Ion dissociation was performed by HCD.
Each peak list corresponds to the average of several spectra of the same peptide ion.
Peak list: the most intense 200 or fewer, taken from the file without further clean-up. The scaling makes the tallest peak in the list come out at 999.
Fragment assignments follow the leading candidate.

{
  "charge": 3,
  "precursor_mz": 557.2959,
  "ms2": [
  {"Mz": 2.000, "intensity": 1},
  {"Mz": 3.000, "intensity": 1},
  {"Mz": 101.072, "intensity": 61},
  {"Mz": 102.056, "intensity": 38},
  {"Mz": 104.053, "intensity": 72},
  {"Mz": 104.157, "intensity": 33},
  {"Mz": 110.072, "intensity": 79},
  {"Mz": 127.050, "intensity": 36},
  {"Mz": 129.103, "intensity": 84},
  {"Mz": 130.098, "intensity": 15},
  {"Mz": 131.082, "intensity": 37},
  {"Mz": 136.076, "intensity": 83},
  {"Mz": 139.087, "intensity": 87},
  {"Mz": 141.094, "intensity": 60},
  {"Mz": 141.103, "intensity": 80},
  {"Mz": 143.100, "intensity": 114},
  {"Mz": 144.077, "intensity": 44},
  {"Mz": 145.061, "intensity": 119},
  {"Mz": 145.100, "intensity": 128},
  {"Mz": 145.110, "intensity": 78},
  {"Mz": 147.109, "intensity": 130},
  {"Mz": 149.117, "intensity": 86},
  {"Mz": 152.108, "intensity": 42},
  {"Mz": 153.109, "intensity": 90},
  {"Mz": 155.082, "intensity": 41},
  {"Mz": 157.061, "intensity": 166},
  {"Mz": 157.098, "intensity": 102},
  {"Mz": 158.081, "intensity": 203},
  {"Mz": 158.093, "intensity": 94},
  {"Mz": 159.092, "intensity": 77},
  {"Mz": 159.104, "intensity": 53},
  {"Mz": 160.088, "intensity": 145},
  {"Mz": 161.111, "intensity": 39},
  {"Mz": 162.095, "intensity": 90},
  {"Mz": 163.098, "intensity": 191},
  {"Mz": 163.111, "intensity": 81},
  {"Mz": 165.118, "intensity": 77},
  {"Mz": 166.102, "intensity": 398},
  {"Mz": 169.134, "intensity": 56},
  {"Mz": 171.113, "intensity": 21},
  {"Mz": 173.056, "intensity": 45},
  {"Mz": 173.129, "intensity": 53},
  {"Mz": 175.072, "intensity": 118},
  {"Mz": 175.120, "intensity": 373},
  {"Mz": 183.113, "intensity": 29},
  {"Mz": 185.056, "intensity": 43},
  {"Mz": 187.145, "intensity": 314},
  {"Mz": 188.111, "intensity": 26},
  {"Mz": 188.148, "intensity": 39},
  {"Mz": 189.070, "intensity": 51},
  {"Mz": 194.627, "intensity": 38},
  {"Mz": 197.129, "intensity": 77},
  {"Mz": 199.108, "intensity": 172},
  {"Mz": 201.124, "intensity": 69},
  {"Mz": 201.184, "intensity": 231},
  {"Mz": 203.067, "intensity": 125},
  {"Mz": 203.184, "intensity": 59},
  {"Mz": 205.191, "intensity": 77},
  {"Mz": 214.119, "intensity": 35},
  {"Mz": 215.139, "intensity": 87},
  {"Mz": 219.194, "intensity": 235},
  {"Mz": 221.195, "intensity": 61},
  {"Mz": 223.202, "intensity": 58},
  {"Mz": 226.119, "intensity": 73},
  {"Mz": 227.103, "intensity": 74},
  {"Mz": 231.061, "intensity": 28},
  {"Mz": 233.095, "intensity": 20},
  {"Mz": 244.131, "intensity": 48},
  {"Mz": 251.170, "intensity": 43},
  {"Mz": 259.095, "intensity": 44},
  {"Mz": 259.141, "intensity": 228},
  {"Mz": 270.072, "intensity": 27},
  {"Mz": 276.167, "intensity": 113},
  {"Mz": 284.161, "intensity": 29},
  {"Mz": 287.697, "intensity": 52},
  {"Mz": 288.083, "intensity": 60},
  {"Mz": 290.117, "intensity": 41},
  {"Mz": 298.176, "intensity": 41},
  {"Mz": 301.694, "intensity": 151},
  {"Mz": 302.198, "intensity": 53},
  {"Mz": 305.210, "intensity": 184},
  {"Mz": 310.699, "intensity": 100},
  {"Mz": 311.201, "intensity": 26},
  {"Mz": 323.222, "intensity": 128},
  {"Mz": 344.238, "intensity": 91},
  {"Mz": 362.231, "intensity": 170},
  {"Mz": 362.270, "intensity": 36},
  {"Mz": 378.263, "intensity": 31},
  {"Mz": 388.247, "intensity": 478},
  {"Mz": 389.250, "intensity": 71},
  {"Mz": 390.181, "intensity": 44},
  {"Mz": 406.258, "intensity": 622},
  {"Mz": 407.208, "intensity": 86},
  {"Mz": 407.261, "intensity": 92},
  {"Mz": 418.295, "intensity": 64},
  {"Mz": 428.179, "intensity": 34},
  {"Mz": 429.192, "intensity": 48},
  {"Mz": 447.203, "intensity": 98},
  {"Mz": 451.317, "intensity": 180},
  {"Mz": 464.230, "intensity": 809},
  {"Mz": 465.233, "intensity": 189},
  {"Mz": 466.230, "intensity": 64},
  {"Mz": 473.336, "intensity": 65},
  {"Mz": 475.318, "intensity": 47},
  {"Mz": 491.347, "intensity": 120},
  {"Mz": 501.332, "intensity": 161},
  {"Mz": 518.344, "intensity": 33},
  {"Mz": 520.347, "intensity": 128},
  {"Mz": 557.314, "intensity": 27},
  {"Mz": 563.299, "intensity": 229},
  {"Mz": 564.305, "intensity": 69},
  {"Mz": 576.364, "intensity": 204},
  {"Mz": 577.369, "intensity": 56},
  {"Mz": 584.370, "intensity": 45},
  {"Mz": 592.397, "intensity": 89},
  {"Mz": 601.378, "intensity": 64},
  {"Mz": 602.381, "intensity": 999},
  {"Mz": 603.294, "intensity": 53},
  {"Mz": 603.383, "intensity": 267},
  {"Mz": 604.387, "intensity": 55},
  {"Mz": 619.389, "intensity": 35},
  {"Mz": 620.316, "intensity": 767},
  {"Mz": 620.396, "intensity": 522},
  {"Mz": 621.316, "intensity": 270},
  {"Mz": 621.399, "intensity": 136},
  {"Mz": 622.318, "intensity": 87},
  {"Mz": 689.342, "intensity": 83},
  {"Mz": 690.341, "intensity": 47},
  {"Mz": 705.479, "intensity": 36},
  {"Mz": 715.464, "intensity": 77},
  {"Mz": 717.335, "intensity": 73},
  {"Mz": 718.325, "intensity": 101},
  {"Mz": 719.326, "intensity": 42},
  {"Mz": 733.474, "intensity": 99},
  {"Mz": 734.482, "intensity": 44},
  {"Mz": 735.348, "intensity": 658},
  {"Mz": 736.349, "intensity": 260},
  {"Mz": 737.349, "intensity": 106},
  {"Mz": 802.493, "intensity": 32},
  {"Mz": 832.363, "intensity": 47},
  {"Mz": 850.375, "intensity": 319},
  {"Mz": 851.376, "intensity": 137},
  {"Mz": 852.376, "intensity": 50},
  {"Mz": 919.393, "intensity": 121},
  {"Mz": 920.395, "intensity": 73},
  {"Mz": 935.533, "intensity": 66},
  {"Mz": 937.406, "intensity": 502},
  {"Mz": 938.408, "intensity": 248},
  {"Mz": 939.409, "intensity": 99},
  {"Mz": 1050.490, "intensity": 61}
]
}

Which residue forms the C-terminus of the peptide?
Arginine, i.e. R.

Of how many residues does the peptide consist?
13 residues.

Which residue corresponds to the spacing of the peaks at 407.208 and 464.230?
gap=57.022; residue=glycine (G); residue mass=57.021

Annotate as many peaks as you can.
104.053 -> Imm-M; 129.103 -> internal-GV-CO; 145.061 -> internal-N[Deamidated]G-CO; 157.098 -> internal-GV; 158.093 -> y1-NH3; 173.056 -> internal-N[Deamidated]G; 173.129 -> internal-IS-CO; 175.072 -> internal-SD-CO; 175.120 -> y1; 183.113 -> internal-IS-H2O; 185.056 -> internal-SD-H2O; 187.145 -> internal-LT-CO; 188.148 -> internal-LT-CO iso1; 189.070 -> internal-GM; 197.129 -> internal-LT-H2O; 201.124 -> internal-IS; 203.067 -> internal-SD; 214.119 -> internal-GVG; 215.139 -> internal-LT; 231.061 -> internal-DN[Deamidated]; 233.095 -> internal-MT; 259.141 -> y2-NH3; 276.167 -> y2; 288.083 -> internal-DN[Deamidated]G; 290.117 -> internal-GMT; 305.210 -> intact tag; 378.263 -> a1; 390.181 -> y3-NH3; 406.258 -> b1; 407.208 -> y3; 407.261 -> b1 iso1; 447.203 -> y4-NH3; 464.230 -> y4; 465.233 -> y4 iso1; 466.230 -> y4 iso2; 491.347 -> a2; 501.332 -> b2-H2O; 563.299 -> y5; 564.305 -> y5 iso1; 592.397 -> a3; 602.381 -> b3-H2O; 603.294 -> y6-NH3; 603.383 -> b3-H2O iso1; 604.387 -> b3-H2O iso2; 620.316 -> y6; 620.396 -> b3; 621.316 -> y6 iso1; 621.399 -> b3 iso1; 622.318 -> y6 iso2; 705.479 -> a4; 715.464 -> b4-H2O; 717.335 -> y7-H2O; 718.325 -> y7-NH3; 719.326 -> y7-NH3 iso1; 733.474 -> b4; 734.482 -> b4 iso1; 735.348 -> y7; 736.349 -> y7 iso1; 737.349 -> y7 iso2; 802.493 -> b5-H2O; 832.363 -> y8-H2O; 850.375 -> y8; 851.376 -> y8 iso1; 852.376 -> y8 iso2; 919.393 -> y9-H2O; 920.395 -> y9-H2O iso1; 935.533 -> b6; 937.406 -> y9; 938.408 -> y9 iso1; 939.409 -> y9 iso2; 1050.490 -> y10

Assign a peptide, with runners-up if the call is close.
[iTRAQ8plex]-TLTISDN[Deamidated]GVGMTR
Conf.: confident
Runners-up: none

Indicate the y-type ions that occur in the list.
y1, y2, y3, y4, y5, y6, y7, y8, y9 and y10.

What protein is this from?
Chaperone protein HtpG (htpG, P0A6Z3), residues 75 to 87.